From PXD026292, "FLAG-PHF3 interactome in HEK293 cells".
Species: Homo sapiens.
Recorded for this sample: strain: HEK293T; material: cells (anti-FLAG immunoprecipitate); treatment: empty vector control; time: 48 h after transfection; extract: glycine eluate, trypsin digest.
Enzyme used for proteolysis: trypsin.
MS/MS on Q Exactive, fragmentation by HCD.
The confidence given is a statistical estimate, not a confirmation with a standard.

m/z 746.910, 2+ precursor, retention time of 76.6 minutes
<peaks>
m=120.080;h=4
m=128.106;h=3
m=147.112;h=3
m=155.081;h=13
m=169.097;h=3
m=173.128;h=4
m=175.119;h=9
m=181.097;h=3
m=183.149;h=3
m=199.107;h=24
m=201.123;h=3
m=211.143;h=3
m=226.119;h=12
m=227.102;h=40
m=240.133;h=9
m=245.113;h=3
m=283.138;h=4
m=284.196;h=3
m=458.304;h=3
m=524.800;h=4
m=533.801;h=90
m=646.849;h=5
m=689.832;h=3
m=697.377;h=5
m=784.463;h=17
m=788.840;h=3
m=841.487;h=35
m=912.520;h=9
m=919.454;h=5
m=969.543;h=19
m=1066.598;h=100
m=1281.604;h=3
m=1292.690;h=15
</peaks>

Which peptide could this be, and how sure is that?
1) VTPEPGAGPTQGLLR, 99%

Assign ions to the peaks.
175.12 -> y1; 458.30 -> y4; 784.46 -> y7; 841.49 -> y8; 912.52 -> y9; 969.54 -> y10; 1066.60 -> y11; 533.80 -> y11++; 1292.69 -> y13; 646.85 -> y13++; 697.38 -> y14++; 201.12 -> b2; 524.80 -> y11-H2O++; 173.13 -> a2; 155.08 -> internal PG; 181.10 -> internal TP-H2O; 199.11 -> internal TP; 226.12 -> internal PGA; 227.10 -> internal PE; 283.14 -> internal PGAG; 284.20 -> internal GLL

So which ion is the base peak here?
mz=1066.598; ion=y11; description=the last 11 residues (PGAGPTQGLLR), charge 1+

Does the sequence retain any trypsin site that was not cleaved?
No.

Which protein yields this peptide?
Transcriptional repressor p66-alpha (GATAD2A, Q86YP4), residues 48 to 62.